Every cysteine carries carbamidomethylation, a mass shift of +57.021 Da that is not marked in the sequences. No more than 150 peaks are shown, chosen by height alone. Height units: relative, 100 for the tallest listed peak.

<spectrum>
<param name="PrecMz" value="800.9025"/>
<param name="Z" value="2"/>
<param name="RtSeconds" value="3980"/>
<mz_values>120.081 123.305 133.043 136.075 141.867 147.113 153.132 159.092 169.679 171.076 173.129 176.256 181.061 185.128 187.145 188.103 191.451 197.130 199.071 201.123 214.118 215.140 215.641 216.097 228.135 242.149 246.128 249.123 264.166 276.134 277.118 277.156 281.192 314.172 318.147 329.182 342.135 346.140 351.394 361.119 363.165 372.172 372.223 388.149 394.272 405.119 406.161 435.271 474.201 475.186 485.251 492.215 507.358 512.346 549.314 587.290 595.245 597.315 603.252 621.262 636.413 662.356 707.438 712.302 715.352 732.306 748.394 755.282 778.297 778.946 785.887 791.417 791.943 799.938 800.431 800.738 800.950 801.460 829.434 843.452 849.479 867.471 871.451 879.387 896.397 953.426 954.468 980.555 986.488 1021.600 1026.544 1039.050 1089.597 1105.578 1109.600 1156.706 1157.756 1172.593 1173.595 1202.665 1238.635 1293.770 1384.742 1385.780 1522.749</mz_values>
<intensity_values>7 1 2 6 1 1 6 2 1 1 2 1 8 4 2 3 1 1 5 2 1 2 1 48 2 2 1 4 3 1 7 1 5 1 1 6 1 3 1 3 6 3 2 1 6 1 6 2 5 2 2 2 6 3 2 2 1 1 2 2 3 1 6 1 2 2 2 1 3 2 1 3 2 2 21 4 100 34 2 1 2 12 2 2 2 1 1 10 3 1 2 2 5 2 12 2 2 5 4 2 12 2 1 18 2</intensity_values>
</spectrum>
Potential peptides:
* SQFEELCAELLQK[Label:13C(6)] [firm]
Mods: a heavy SILAC label on K13
Chemical formula: C63[13C]6H111N17O24S
Monoisotopic mass: 1599.7910 Da
Precursor mass error: -0.3 ppm
Matched intensity: 39%
Taxon: Homo sapiens
Measured neutral mass: 1599.790 Da
Assigned peaks: 216.097 [b2], 867.471 [y7], 1238.635 [y10], 1109.600 [y9], 980.555 [y8], 120.081 [immonium F], 277.118 [internal FE], 707.438 [y6], 394.272 [y3], 406.161 [internal FEE], 507.358 [y4], 153.132 [y1], 363.165 [b3], 474.201 [b4-H2O], 199.071 [b2-NH3], 281.192 [y2], 249.123 [internal FE-CO], 636.413 [y5], 188.103 [a2], 264.166 [y2-NH3], 372.172 [internal EEL], 361.119 [internal CAE], 346.140 [b3-NH3], 603.252 [b5-H2O], 748.394 [y12-H2O^2+], 621.262 [b5], 475.186 [b4-NH3], 492.215 [b4], 133.043 [immonium C(cam)], 242.149 [internal LQ], 276.134 [internal QF], 314.172 [internal AEL], 388.149 [internal FEE-H2O]

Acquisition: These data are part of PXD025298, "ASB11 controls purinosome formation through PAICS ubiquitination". This one is from Homo sapiens. Sample details: material: kidney cells; treatment: proteasome inhibitor MG132; dose: 1 mM; time: 16 hours; medium: SILAC DMEM with 10% dialyzed fetal bovine serum; extract: K-ε-GG ubiquitin remnant peptide enrichment; method: SILAC (heavy Arg10/Lys6 vs light), Orbitrap Elite; silac mix: ASB11 overexpression (heavy) vs empty vector (light). Proteins were cut into peptides with trypsin. Ion dissociation was performed by HCD.